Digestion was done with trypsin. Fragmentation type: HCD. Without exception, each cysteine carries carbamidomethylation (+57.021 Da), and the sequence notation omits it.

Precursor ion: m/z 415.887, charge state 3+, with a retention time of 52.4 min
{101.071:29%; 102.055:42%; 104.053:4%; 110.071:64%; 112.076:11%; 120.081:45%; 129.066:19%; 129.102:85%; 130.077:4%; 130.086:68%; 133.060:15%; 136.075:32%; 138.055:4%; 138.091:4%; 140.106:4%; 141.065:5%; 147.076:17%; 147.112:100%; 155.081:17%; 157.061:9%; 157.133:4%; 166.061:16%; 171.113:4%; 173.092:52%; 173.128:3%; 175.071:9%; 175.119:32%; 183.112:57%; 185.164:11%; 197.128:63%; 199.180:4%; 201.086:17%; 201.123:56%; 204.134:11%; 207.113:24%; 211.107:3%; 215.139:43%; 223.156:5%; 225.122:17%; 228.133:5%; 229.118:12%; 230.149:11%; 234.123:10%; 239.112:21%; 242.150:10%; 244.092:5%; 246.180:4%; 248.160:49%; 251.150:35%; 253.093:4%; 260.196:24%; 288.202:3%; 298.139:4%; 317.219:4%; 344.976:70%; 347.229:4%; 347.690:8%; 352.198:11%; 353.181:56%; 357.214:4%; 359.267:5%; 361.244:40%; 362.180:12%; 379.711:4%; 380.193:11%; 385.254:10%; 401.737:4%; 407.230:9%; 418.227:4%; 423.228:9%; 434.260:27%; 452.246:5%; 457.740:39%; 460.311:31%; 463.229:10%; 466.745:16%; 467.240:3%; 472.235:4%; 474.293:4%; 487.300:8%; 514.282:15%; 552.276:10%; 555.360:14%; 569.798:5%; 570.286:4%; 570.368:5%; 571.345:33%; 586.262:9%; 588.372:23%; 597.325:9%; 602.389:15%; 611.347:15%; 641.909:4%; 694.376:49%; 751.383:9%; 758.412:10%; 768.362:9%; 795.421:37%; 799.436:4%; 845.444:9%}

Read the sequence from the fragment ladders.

Since the precursor at m/z 415.887 has charge 3+, its neutral mass is 1244.639 Da.

y ladder, read from the C-terminal end, beginning with water plus a proton (19.018):
y1 147.112: +128.094 = K
y2 260.196: +113.084 = L/I
y3 347.229: +87.033 = S
y4 434.260: +87.031 = S
y5 597.325: +163.065 = Y
y6 694.376: +97.051 = P
y7 795.421: +101.045 = T
Beyond the last y ion, up to the whole peptide (MH+): 450.23 = an unread stretch

From the N-terminus, the b series, with one proton (1.007) as its origin:
b2 201.086: +200.079 = a gap (could be A + E, in either order)
b ion 552.276: +351.190 = an unread stretch

Across the two ladders, b 201.086 to the complement of y 795.421: 250.15 = a gap (could be H + L/I, in either order)

From these steps alone: [200.079][250.15]TPYSSLK. Each L may be isoleucine.

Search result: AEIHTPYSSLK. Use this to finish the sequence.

200.079 Da is AE, whose residues add up to 200.080.
250.15 Da is IH, whose residues add up to 250.143.
The whole peptide comes to 1244.640 Da, against 1244.639 measured.

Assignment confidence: confident
Peak identities: {"147.11": "y1+", "129.10": "y1-H2O+", "130.09": "y1-NH3+", "110.07": "imm. H", "173.09": "a2+", "694.38": "y6+", "102.06": "imm. E", "457.74": "y8-H2O++", "795.42": "y7+", "136.08": "imm. Y", "434.26": "y4+", "260.20": "y2+", "201.09": "b2+", "466.75": "y8++", "514.28": "y9-H2O++", "362.18": "internal EIH-H2O", "352.20": "internal IHT", "380.19": "internal EIH", "552.28": "b5+", "597.33": "y5+", "347.69": "y6++", "347.23": "y3+"}